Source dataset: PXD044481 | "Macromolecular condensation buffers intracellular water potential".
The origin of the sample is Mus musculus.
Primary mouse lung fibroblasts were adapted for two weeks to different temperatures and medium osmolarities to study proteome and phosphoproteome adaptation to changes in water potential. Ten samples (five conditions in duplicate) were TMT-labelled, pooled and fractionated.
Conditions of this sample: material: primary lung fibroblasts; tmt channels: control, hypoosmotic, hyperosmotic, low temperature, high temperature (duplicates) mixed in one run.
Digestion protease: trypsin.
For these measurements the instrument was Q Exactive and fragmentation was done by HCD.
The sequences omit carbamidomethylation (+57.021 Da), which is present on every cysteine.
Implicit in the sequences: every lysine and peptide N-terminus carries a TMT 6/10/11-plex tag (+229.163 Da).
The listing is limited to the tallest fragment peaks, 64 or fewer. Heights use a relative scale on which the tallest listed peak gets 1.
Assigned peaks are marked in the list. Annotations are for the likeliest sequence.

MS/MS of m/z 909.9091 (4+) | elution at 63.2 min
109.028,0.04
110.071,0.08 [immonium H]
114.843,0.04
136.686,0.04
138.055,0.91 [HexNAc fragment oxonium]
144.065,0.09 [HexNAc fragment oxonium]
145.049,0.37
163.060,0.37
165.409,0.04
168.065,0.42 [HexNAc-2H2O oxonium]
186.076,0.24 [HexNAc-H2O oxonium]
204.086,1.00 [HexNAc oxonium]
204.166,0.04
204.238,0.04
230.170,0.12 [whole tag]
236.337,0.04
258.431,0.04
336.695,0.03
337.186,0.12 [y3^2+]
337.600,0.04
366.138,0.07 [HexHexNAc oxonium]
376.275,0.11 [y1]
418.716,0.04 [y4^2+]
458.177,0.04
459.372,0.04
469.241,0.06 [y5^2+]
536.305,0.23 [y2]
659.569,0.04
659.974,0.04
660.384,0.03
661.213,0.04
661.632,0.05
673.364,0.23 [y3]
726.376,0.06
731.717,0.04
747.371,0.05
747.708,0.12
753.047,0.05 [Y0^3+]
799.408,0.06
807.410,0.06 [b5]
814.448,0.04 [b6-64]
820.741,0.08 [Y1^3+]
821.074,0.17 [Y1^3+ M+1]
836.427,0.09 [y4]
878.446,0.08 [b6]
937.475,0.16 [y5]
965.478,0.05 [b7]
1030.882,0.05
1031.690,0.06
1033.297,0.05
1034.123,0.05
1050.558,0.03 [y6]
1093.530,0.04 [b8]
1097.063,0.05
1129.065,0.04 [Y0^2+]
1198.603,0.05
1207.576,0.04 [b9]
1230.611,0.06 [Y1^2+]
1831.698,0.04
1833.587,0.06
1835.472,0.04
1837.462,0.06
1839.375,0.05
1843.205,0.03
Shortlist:
* LM(ox)STEASQN(HexNAc2Hex6)ITYHCK selected as M+1 | 90%
Mods: oxidation on M2 and an N-glycan of composition HexNAc2Hex6 on N9; Chemical formula: C142[13C]8H245N25[15N]2O71S2; Monoisotopic mass: 3634.6041 Da; Intensity explained: 67%; Bonds covered: 10 of 14; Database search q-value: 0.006; Species: Mus musculus